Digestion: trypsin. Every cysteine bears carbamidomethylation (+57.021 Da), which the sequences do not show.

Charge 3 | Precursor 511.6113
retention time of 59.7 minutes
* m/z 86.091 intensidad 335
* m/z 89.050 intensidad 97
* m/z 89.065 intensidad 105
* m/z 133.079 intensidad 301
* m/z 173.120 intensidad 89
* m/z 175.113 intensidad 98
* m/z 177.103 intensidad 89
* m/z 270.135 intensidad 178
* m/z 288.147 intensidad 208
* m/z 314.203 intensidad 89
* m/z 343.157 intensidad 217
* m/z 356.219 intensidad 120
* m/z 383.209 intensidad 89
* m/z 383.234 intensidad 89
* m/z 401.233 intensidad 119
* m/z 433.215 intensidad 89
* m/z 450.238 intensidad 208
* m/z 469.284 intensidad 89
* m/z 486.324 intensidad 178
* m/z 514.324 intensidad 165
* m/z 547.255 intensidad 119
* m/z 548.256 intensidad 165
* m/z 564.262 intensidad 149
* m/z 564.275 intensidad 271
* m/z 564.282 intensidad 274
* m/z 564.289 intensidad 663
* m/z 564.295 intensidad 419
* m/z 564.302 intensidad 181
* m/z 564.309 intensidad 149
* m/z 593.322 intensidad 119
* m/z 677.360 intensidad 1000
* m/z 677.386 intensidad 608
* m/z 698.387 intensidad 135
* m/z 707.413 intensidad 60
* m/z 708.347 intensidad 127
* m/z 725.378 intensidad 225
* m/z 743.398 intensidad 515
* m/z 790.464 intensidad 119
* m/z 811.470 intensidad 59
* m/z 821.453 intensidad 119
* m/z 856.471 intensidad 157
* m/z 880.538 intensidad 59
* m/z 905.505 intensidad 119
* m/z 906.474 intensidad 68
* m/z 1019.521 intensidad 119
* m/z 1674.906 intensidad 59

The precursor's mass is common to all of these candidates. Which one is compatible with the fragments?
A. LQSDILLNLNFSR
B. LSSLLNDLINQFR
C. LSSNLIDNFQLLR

B, peptide LSSLLNDLINQFR. Ion matches (b and y): 0 for A, 9 for B and 2 for C.

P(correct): 99%
Fragment annotation:
  314.203 int. SLL
  343.157 int. LND
  383.234 b4-H2O
  401.233 b4
  433.215 y3-NH3
  450.238 y3
  486.324 a5
  514.324 b5
  547.255 y4-NH3
  564.289 y4
  677.360 y5
  725.378 b7-H2O
  743.398 b7
  790.464 y6
  856.471 b8
  1019.521 y8